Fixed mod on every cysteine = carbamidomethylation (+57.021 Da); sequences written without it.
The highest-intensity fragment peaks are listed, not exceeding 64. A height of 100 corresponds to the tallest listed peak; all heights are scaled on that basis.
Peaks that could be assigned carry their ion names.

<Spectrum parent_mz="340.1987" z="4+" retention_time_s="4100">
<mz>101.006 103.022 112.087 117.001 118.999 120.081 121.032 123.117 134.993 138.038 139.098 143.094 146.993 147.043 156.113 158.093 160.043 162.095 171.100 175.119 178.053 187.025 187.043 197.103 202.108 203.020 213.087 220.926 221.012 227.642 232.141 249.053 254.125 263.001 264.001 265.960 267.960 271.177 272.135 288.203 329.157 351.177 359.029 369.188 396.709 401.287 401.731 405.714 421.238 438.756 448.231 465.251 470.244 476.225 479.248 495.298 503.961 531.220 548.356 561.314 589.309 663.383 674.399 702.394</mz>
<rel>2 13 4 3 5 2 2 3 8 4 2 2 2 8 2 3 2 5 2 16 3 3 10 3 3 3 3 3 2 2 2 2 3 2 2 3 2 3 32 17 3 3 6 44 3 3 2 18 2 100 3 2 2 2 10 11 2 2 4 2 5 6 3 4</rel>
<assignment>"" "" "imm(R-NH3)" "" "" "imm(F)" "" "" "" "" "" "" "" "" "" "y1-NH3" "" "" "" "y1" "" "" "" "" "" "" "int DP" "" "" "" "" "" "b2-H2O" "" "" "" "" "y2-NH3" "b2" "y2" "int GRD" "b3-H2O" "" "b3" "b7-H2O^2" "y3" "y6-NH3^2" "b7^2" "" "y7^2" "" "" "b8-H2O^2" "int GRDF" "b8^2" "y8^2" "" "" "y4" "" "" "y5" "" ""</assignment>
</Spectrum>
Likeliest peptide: RDPLGRDFLLR - 0.99
Modified residues: none
Elemental formula: C60H100N20O16
Share of listed intensity explained: 68%
Bond coverage: 8 of 10
Species: Homo sapiens
Precursor neutral mass: 1356.766 Da

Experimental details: Material from Homo sapiens was analysed. Sample conditions: strain: U2OS; material: cells; method: Q Exactive HF. Protease for the digest: trypsin. Fragmentation type: HCD.